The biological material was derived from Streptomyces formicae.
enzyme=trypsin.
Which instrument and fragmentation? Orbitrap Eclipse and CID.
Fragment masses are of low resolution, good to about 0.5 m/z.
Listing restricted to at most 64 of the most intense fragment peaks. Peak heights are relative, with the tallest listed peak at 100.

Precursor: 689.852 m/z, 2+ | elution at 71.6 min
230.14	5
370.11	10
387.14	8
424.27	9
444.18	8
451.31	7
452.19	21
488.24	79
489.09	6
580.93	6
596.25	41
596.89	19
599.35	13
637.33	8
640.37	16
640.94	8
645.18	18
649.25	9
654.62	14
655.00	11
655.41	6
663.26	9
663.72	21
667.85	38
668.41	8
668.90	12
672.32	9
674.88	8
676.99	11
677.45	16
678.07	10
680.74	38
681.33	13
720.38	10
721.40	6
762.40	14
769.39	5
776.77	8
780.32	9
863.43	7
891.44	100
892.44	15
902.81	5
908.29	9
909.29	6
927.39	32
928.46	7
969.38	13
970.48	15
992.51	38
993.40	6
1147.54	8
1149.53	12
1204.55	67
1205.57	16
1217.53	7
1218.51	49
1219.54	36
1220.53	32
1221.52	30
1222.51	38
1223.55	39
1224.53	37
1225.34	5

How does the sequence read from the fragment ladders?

Neutral mass 1377.689 Da (precursor m/z 689.852, 2+).

Take water plus a proton (19.018) as the start and read the y series from the C-terminus:
y? 387.14: +368.12 = an unresolved gap
y? 488.24: +101.10 = T
y? 780.32: +292.08 = maybe E + Y; order not shown
y? 927.39: +147.07 = F
Gap from the last y ion to MH+: 451.31 = F with the terminal +304.21

b series, read from the N-terminus, beginning at a proton (1.007):
b1 452.19: +451.18 = F with the terminal +304.21
b2 599.35: +147.16 = F
b3 762.40: +163.05 = Y
b4 891.44: +129.04 = E
b5 992.51: +101.07 = T
b7 1204.55: +212.04 = maybe D + P, or L/I + V; order not shown
Delta mass, final b ion to full peptide (MH+ minus water): 156.14 = R

Combined: [TMTpro]-FFYET(212.04 Da)R. These steps give only the mass of each gap.

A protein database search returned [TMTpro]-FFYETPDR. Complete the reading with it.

212.04 Da is PD, whose residues add up to 212.080.
Whole peptide: calculated 1377.689 Da, measured 1377.689.

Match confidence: very high, 99%
Peak assignments: b4 at 891.44 | y4 at 488.24 | b7 at 1204.55 | precursor-H2O^2+ at 680.74 | b5 at 992.51 | y7 at 927.39 | b1 at 452.19 | b7 iso1 at 1205.57 | b4 iso1 at 892.44 | b3 at 762.40 | b2 at 599.35 | y3-NH3 at 370.11 | y6 at 780.32 | a1 at 424.27 | y3 at 387.14 | y7 iso1 at 928.46 | a4 at 863.43 | b5 iso1 at 993.40 | y4 iso1 at 489.09